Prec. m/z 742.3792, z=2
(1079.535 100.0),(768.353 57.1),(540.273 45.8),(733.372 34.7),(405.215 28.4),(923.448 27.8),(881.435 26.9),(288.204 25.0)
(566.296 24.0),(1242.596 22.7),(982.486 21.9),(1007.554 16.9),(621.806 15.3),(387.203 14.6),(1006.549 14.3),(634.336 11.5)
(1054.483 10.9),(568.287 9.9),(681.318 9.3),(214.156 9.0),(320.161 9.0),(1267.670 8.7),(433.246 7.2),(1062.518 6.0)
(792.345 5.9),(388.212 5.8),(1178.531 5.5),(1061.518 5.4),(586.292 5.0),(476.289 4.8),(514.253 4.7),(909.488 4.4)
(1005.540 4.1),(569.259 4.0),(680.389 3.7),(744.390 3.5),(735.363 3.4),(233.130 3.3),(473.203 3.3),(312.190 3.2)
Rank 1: QLYPTLSDYDIR
Posterior probability: 0.99
Modifications: none | Mass error: +5.6 ppm | Matched intensity: 74% | Backbone bonds with an ion: 8 of 11 | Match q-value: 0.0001 | Neutral mass: 1482.744 Da
Assignments:
(1079.535 100.0) y9,(768.353 57.1) y6,(540.273 45.8) y9++,(733.372 34.7) precursor-H2O++,(405.215 28.4) b3,(923.448 27.8) ?,(881.435 26.9) y7,(288.204 25.0) y2
(566.296 24.0) y4,(1242.596 22.7) y10,(982.486 21.9) y8,(1007.554 16.9) ?,(621.806 15.3) y10++,(387.203 14.6) b3-H2O,(1006.549 14.3) ?,(634.336 11.5) ?
(1054.483 10.9) ?,(568.287 9.9) ?,(681.318 9.3) y5,(214.156 9.0) a2,(320.161 9.0) ?,(1267.670 8.7) ?,(433.246 7.2) ?,(1062.518 6.0) y9-NH3
(792.345 5.9) ?,(388.212 5.8) ?,(1178.531 5.5) b10-H2O,(1061.518 5.4) y9-H2O,(586.292 5.0) b5-NH3,(476.289 4.8) ?,(514.253 4.7) int(PTLSD),(909.488 4.4) ?
(1005.540 4.1) ?,(569.259 4.0) ?,(680.389 3.7) ?,(744.390 3.5) ?,(735.363 3.4) ?,(233.130 3.3) ?,(473.203 3.3) ?,(312.190 3.2) int(PTL)

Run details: The specimen is from Adineta vaga. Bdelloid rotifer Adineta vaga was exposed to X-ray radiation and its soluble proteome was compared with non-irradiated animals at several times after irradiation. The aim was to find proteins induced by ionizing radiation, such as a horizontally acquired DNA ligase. Recorded for this sample: material: whole animal soluble protein extract. Protein digestion was performed with trypsin. For these measurements the instrument was timsTOF Pro.